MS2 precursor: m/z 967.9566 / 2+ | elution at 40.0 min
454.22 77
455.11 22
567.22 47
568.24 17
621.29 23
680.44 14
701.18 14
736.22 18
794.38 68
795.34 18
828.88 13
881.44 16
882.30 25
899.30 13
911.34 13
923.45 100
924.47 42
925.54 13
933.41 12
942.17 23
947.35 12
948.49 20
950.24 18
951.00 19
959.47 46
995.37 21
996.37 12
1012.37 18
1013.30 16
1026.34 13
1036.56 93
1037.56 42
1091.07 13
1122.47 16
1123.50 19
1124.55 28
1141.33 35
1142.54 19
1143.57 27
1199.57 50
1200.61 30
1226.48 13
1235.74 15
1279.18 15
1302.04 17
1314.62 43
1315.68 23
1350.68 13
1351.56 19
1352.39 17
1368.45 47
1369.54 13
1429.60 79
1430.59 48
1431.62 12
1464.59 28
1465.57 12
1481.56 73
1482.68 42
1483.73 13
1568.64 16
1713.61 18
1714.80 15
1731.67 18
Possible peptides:
  YDNLDDYLENIISYGK | near certain
Modified residues: none
Molecular formula: C87H127N19O31
Theoretical neutral mass: 1933.8945 Da
Precursor mass error: +2.1 ppm
Matched intensity: 73%
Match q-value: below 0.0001
Precursor neutral mass: 1933.899 Da
Order taken from the database: Y1-D2, N3-L4, G15-K16
Peak annotations:
454.22 77 y4
455.11 22 y4 iso1
567.22 47 y5
568.24 17 y5 iso1
621.29 23 b5
680.44 14 y6
701.18 14 n/a
736.22 18 b6
794.38 68 y7
795.34 18 y7 iso1
828.88 13 y14^2
881.44 16 n/a
882.30 25 b7-NH3
899.30 13 b7
911.34 13 n/a
923.45 100 y8
924.47 42 y8 iso1
925.54 13 n/a
933.41 12 n/a
942.17 23 n/a
947.35 12 n/a
948.49 20 n/a
950.24 18 n/a
951.00 19 n/a
959.47 46 n/a
995.37 21 b8-NH3
996.37 12 b8-NH3 iso1
1012.37 18 b8
1013.30 16 n/a
1026.34 13 n/a
1036.56 93 y9
1037.56 42 y9 iso1
1091.07 13 n/a
1122.47 16 n/a
1123.50 19 b9-H2O
1124.55 28 n/a
1141.33 35 b9
1142.54 19 n/a
1143.57 27 n/a
1199.57 50 y10
1200.61 30 y10 iso1
1226.48 13 n/a
1235.74 15 n/a
1279.18 15 n/a
1302.04 17 n/a
1314.62 43 y11
1315.68 23 y11 iso1
1350.68 13 n/a
1351.56 19 b11-NH3
1352.39 17 b11-NH3 iso1
1368.45 47 b11
1369.54 13 b11 iso1
1429.60 79 y12
1430.59 48 y12 iso1
1431.62 12 n/a
1464.59 28 b12-NH3
1465.57 12 b12-NH3 iso1
1481.56 73 b12
1482.68 42 b12 iso1
1483.73 13 n/a
1568.64 16 b13
1713.61 18 n/a
1714.80 15 n/a
1731.67 18 b14

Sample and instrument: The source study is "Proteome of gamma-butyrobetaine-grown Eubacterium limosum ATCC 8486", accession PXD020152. This one is from Eubacterium limosum. The sample: strain: ATCC 8486; genome: CP019962.1; material: cells; treatment: gamma-butyrobetaine as growth substrate; dose: 50 mM; medium: defined anaerobic low salt medium. Proteins were digested with trypsin. Data acquired on Orbitrap Fusion. Fragment masses are of low resolution, good to about 0.5 m/z.